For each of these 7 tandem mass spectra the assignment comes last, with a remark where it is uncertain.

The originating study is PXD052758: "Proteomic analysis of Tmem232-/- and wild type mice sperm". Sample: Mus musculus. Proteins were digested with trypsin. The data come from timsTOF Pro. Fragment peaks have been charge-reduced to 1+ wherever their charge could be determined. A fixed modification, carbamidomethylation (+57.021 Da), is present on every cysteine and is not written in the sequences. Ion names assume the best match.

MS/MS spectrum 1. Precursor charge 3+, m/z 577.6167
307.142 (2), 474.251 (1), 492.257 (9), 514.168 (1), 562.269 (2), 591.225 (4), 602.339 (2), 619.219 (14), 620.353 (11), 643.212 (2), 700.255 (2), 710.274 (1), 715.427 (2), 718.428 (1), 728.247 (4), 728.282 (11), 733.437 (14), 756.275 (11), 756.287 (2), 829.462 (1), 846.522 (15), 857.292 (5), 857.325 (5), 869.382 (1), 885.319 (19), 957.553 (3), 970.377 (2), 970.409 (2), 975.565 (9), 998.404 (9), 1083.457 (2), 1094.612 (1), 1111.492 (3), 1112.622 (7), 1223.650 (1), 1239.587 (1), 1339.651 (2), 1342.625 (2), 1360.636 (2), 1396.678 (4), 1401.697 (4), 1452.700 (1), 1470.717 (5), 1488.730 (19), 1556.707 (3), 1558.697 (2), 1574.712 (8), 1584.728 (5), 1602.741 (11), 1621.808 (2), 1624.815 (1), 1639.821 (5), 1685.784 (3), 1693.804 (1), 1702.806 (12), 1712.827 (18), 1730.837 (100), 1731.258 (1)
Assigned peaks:
307.142 y2 +CK
492.257 y4 +KG
620.353 y5 +K
733.437 y6 +L
846.522 y7 +L
975.565 y8 +E
1112.622 y9 +H
1401.697 y11 +CE
1470.717 y12 +S[-18.0106]
619.219 b5
756.275 b6 +H
885.319 b7 +E
998.404 b8 +L
1111.492 b9 +L
1239.587 b10 +K
1584.728 b13 +KGC
474.251 y4-18
957.553 y8-18
1094.612 y9-18
1223.650 y10-18
1452.700 y12-18
591.225 a5
728.282 a6
857.325 a7
970.409 a8
1730.837 prec
Proposed peptide: M[+15.9949]LS[-18.0106]CEHELLKKGCK - 70% or M[+15.9949]LSCE[-18.0106]HELLKKGCK - 20%

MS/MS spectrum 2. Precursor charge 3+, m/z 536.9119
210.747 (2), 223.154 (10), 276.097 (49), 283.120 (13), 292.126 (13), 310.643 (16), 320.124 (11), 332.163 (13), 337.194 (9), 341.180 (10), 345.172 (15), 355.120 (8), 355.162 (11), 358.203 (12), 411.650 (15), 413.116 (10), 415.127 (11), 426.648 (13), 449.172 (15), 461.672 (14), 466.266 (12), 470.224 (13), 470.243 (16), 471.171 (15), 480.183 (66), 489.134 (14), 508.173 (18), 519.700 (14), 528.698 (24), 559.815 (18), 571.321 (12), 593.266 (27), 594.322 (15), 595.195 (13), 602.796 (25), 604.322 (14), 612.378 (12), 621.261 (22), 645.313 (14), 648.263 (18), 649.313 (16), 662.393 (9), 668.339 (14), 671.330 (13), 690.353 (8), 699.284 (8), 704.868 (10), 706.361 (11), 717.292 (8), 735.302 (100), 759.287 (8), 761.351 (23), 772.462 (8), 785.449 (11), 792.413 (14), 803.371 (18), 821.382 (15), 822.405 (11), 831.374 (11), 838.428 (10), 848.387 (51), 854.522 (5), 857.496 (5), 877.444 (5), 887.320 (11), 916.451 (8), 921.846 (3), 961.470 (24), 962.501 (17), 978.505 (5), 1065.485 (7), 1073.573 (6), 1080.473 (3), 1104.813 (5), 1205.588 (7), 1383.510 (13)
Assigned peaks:
276.097 y2 +PC
648.263 y5 +KDE
761.351 y6 +I
508.173 b5
621.261 b6 +I
735.302 b7 +N
848.387 b8 +I
961.470 b9 +I
602.796 b11(2+) +KD
717.292 b7-18
480.183 a5
593.266 a6
470.224 internal KDEP
Proposed peptide: [-18.0106]-EDGSHINIIKDEPC - 70%

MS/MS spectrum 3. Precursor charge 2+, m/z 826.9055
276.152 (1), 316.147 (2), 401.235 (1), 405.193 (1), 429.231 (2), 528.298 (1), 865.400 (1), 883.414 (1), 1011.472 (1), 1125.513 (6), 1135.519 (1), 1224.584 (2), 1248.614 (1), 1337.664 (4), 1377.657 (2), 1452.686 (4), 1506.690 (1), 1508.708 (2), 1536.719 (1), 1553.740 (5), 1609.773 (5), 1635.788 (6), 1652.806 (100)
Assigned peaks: none made
Proposed peptide: no peptide assigned

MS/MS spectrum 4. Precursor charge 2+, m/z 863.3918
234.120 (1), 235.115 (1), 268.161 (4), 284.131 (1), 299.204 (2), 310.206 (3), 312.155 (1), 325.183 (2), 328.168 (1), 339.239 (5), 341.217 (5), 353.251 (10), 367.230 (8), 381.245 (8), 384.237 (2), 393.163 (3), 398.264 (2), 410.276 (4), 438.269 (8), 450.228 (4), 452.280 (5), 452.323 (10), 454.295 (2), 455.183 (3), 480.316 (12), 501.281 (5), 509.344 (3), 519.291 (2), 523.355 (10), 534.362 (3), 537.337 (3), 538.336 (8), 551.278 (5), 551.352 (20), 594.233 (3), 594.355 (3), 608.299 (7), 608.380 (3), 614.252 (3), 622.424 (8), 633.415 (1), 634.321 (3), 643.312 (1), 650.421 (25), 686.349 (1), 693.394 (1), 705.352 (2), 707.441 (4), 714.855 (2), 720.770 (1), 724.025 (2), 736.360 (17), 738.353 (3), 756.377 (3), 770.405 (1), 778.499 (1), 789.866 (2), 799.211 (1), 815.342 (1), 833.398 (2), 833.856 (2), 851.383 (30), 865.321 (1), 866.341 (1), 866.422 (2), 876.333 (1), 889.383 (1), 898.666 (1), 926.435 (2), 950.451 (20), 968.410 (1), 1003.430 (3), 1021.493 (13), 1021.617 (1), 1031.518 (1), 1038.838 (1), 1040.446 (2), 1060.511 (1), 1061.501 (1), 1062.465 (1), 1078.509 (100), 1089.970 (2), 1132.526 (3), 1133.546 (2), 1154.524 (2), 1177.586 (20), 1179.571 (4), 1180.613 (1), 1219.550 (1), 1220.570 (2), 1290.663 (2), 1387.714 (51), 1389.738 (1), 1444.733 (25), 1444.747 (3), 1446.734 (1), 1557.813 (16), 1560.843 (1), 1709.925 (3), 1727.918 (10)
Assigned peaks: none made
Proposed peptide: unassigned

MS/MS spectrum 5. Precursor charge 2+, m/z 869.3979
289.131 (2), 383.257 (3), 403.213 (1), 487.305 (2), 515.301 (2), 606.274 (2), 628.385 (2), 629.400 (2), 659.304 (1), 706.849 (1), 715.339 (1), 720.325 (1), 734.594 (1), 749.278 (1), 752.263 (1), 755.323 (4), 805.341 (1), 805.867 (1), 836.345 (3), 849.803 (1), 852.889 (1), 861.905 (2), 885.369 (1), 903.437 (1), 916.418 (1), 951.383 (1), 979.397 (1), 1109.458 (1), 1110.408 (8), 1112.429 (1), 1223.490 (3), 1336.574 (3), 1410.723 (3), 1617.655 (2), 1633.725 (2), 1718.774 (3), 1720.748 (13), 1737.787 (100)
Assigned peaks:
606.274 y5
720.325 y6 +N
1110.408 y9 +CDN[+0.9840]
1223.490 y10 +I
1336.574 y11 +L
289.131 b2 +CK
515.301 b4 +IL
628.385 b5 +I
903.437 b7 +CD
487.305 a4
1737.787 prec
Proposed peptide: CKILICDN[+0.9840]NDQTSR - 85% or CKILICDNN[+0.9840]DQTSR - 5%

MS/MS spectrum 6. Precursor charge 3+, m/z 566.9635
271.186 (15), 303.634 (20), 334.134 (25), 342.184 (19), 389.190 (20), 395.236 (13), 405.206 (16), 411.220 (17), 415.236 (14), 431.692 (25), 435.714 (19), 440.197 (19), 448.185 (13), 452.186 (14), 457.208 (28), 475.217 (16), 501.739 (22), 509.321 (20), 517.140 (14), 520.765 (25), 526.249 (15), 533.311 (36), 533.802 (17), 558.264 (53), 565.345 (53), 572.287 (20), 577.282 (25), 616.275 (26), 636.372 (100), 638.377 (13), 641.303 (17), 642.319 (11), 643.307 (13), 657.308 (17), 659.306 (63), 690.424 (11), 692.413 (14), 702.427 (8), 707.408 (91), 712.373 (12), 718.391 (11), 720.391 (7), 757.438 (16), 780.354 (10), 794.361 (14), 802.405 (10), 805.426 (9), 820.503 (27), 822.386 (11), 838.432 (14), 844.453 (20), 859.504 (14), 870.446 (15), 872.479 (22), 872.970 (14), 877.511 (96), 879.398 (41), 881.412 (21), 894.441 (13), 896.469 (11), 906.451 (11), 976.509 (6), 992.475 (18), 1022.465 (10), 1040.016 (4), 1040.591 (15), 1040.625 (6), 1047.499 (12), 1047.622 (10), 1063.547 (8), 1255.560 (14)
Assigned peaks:
395.236 y3 +FTK
565.345 y5 +GL
636.372 y6 +A
707.408 y7 +A
820.503 y8 +L
877.511 y9 +G
1040.591 y10 +Y
342.184 b3 +RAN
457.208 b4 +N[+0.9840]
558.264 b5 +T
659.306 b6 +T
822.386 b7 +Y
879.398 b8 +G
440.197 b8(2+)
992.475 b9 +L
859.504 y9-18
641.303 b6-18
431.692 b8-17(2+)
Proposed peptide: RANN[+0.9840]TTYGLAAGLFTK - 65% or RAN[+0.9840]NTTYGLAAGLFTK - 30%

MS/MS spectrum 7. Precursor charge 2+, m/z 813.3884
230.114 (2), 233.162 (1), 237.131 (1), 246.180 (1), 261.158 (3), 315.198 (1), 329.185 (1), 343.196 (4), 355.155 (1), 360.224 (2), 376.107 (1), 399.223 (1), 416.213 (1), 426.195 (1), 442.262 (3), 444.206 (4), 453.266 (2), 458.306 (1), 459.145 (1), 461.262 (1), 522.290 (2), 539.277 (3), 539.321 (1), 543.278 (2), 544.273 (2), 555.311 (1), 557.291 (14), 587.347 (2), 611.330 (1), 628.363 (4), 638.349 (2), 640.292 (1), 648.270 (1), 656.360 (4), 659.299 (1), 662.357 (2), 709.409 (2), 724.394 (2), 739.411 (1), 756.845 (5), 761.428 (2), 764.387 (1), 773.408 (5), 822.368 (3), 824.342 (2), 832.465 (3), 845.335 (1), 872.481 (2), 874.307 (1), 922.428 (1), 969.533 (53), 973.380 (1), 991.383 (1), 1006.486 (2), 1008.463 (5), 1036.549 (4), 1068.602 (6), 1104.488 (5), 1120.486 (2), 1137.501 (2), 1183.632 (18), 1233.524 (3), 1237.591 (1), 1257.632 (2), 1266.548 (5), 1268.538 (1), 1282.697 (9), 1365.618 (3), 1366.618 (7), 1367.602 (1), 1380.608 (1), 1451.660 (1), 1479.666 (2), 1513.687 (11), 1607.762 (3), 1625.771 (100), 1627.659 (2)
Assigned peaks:
246.180 y2 +VK
522.290 y4 +EF
659.299 y5 +D[+21.9819]
822.368 y6 +Y
1008.463 y8 +SV
1137.501 y9 +E
1266.548 y10 +E
1365.618 y11 +V
756.845 y12(2+) +F
261.158 b2 +IF
360.224 b3 +V
1104.488 b9
1233.524 b10 +E
1380.608 b11 +F
1479.666 b12 +V
1120.486 y9-17
233.162 a2
1451.660 a12
1625.771 prec
Proposed peptide: IFVEESVYDEFVK, carrying a sodium ion in place of a proton (+21.982 Da) at an undetermined site - 40%